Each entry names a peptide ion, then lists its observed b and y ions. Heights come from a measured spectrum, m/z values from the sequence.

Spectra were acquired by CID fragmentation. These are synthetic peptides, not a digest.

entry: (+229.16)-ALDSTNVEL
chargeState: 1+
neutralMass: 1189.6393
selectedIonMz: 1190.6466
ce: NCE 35
masses: [414.291, 529.318, 616.350, 717.398, 831.441, 890.447, 930.509, 1059.552]
heights: [60, 549, 100, 140, 639, 10, 939, 999]
ann: ["b2", "b3", "b4", "b5", "b6", "y8", "b7", "b8"]

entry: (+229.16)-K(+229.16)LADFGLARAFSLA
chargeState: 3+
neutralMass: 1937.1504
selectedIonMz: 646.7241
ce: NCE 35
masses: [294.218, 350.760, 386.278, 443.792, 517.326, 545.837, 587.428, 602.379, 637.897, 664.378, 715.948, 735.415, 751.466, 825.001, 848.499, 868.517, 886.576, 905.520, 925.059, 1052.589, 1167.616, 1238.653, 1351.737]
heights: [70, 90, 140, 999, 70, 130, 20, 160, 40, 20, 10, 50, 10, 70, 50, 170, 30, 120, 30, 400, 60, 30, 20]
ann: ["b1++", "b2++", "b3++", "b4++", "b5++", "b6++", "b1", "b7++", "b8++", "y6", "b9++", "y7", "b10++", "b11++", "y8", "b12++", "b4", "y9", "b13++", "y10", "y11", "y12", "y13"]

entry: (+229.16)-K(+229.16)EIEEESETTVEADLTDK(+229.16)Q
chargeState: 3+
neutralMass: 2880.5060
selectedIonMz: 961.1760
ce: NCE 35
masses: [358.739, 415.281, 479.802, 504.334, 544.324, 574.803, 587.428, 608.845, 619.361, 652.361, 674.862, 716.471, 720.409, 725.385, 767.406, 789.907, 817.930, 829.555, 833.493, 867.464, 897.944, 931.985, 948.520, 967.504, 1019.557, 1025.017, 1081.559, 1087.640, 1132.083, 1148.050, 1148.600, 1189.597, 1216.682, 1247.668, 1303.715, 1348.716, 1368.226, 1432.757, 1449.763, 1533.805, 1634.853, 1665.838]
heights: [26, 26, 51, 295, 51, 64, 38, 90, 218, 128, 13, 282, 423, 26, 243, 26, 295, 51, 295, 218, 64, 999, 192, 243, 410, 986, 551, 38, 231, 26, 564, 346, 51, 179, 51, 103, 90, 77, 51, 38, 13, 13]
ann: ["b2++", "b3++", "b4++", "y2", "b5++", "y8++", "b1", "b6++", "y3", "b7++", "y10++", "b2", "y4", "y11++", "b9++", "y12++", "b10++", "b3", "y5", "b11++", "y14++", "b12++", "y6", "b13++", "y7", "b14++", "b15++", "b5", "b16++", "y18++", "y8", "b17++", "b6", "y9", "b7", "y10", "b18++", "b8", "y11", "b9", "b10", "y13"]

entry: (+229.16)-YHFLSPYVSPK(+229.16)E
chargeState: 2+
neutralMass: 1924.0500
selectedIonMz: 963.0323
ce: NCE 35
masses: [393.234, 487.768, 505.318, 524.797, 530.292, 568.313, 569.300, 602.371, 618.834, 662.350, 677.361, 689.403, 698.390, 710.877, 766.919, 788.472, 790.445, 877.477, 889.506, 951.535, 974.530, 1048.588, 1135.620, 1137.593, 1236.661, 1248.704, 1323.693, 1395.772, 1532.831]
heights: [144, 12, 36, 24, 325, 24, 24, 578, 24, 24, 470, 530, 48, 36, 72, 205, 566, 650, 578, 96, 24, 999, 626, 108, 241, 301, 132, 217, 132]
ann: ["b1", "b6++", "y2", "y7++", "b2", "y8++", "b7++", "y3", "b8++", "b9++", "b3", "y4", "y10++", "b10++", "y11++", "y5", "b4", "b5", "b11++", "y6", "b6", "y7", "y8", "b7", "b8", "y9", "b9", "y10", "y11"]

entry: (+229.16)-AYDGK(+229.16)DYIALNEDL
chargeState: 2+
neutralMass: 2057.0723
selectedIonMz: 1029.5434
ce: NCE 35
masses: [301.207, 464.271, 579.298, 636.319, 674.336, 692.879, 728.398, 784.940, 841.961, 879.443, 906.483, 950.483, 963.996, 993.577, 1108.604, 1271.667, 1384.751, 1455.788, 1479.789, 1568.872, 1594.816, 1757.880]
heights: [10, 20, 390, 100, 20, 250, 370, 270, 300, 10, 320, 50, 999, 30, 250, 40, 90, 50, 270, 30, 10, 10]
ann: ["b1", "b2", "b3", "b4", "y6", "b8++", "b9++", "b10++", "b11++", "y13++", "b12++", "y8", "b13++", "b5", "b6", "b7", "b8", "b9", "y11", "b10", "y12", "y13"]

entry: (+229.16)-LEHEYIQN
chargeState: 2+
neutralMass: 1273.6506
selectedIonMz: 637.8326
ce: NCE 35
masses: [261.119, 343.254, 369.703, 374.203, 451.234, 472.297, 507.777, 537.267, 571.806, 609.356, 666.309, 738.398, 803.368, 901.462, 1014.546, 1142.604]
heights: [140, 20, 270, 70, 999, 70, 400, 50, 989, 160, 20, 250, 20, 350, 689, 10]
ann: ["y2", "b1", "b4++", "y3", "b5++", "b2", "b6++", "y4", "b7++", "b3", "y5", "b4", "y6", "b5", "b6", "b7"]

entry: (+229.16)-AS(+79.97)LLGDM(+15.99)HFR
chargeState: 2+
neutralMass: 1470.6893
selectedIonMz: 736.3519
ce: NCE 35
masses: [301.207, 322.187, 361.158, 446.211, 459.246, 468.206, 575.762, 581.290, 586.252, 606.282, 649.296, 694.374, 721.309, 751.395, 778.330, 866.422, 891.414, 1004.498, 1013.458, 1150.516, 1171.497, 1297.585]
heights: [120, 40, 30, 320, 100, 120, 20, 50, 40, 999, 40, 370, 120, 50, 360, 719, 260, 380, 60, 40, 40, 90]
ann: ["b1", "y2", "y5++", "y7++", "y3", "b2", "b8++", "b3", "y9++", "y4", "b9++", "b4", "y5", "b5", "y6", "b6", "y7", "y8", "b7", "b8", "y9", "b9"]